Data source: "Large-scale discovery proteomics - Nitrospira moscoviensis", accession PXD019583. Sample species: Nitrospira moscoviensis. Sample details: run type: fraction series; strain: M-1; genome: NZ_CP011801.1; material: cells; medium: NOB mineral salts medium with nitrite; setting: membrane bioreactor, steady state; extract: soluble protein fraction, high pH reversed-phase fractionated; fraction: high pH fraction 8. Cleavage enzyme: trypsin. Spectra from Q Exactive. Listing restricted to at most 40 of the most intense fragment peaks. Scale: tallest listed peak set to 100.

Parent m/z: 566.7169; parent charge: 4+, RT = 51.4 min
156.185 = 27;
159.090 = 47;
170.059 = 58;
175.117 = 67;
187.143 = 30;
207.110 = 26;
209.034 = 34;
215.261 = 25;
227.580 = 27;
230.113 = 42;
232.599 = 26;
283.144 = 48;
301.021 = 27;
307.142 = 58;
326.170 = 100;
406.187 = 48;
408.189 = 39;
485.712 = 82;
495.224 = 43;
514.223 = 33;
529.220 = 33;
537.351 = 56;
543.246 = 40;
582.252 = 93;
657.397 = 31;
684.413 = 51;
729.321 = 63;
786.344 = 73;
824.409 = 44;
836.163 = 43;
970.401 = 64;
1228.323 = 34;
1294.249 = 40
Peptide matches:
#1 YDSSFTWC(+57.02)C(+57.02)SPNDTHAC(+57.02)R: 0.90
Modifications: carbamidomethylation on C8, carbamidomethylation on C9 and carbamidomethylation on C17; Chemical formula: C93H130N28O33S3; Mass error: -5.8 ppm; Explained intensity: 25%; Backbone bonds with an ion: 5 of 17; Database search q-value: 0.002; Precursor neutral mass: 2262.838 Da; Order not shown by the fragments: Y1-C9, P11-T14, A16-C17
Peak labels: y1 = 175.117 | y3 = 406.187 | y4 = 543.246 | y8 = 970.401 | y8²⁺ = 485.712 | y9²⁺ = 529.220 | imm. W = 159.090
Likely interfering peptide: GRPILFTGAGFSSTC(+57.02)K, charge 3, m/z 566.96; its peaks: y2 = 307.142 | y3 = 408.189 | y4 = 495.224 | b5 = 537.351 | y5 = 582.252 | b6 = 684.413 | y6 = 729.321 | y7 = 786.344